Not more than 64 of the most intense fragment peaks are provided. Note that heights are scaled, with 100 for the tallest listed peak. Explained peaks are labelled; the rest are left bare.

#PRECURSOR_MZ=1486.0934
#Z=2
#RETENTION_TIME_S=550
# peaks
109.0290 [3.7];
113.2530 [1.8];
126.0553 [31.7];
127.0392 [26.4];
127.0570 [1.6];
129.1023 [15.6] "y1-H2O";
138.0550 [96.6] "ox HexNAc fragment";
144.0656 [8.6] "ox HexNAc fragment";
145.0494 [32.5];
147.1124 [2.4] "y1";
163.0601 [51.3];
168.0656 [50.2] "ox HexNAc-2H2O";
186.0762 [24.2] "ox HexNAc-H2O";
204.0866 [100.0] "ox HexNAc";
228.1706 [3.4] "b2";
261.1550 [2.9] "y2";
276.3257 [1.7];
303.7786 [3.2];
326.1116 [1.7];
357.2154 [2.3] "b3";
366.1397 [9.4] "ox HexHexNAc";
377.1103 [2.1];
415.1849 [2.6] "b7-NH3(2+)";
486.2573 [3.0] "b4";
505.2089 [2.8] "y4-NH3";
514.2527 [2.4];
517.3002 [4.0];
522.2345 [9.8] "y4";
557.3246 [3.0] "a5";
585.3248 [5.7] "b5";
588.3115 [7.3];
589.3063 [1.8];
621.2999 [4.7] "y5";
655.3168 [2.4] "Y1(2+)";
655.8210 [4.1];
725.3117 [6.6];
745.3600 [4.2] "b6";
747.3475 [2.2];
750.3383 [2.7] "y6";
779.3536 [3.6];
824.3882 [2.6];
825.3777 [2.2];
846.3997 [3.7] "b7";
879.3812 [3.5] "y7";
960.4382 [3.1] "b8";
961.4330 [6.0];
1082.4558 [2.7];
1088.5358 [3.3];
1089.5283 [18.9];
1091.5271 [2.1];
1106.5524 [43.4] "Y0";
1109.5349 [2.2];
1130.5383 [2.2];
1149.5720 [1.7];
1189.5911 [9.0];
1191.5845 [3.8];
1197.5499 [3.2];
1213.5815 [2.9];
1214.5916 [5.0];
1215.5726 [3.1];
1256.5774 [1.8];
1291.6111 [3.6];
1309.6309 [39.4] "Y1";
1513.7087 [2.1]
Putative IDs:
1) VKEEVC[Carbamidomethyl]TN[Glycan:HexNAc2Hex9]K - high
Modifications: carbamidomethylation on C6 and an N-glycan of composition HexNAc2Hex9 on N8
Molecular formula: C115H195N15O72S
Mass error: -1.9 ppm
Matched intensity: 63%
From protein: RE12410p (Dmel\CG10911, Q7JW48)
Protein positions: 157-165
Neutral mass: 2970.172 Da

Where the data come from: In terms of species, the sample is from Drosophila melanogaster. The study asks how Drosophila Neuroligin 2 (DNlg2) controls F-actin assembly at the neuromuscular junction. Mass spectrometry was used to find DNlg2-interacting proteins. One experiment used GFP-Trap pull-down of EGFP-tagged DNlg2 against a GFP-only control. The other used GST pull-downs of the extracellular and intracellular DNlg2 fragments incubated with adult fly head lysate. Experimental condition: extract: affinity pull-down. Protease used: trypsin. Run on Q Exactive, fragmented with HCD.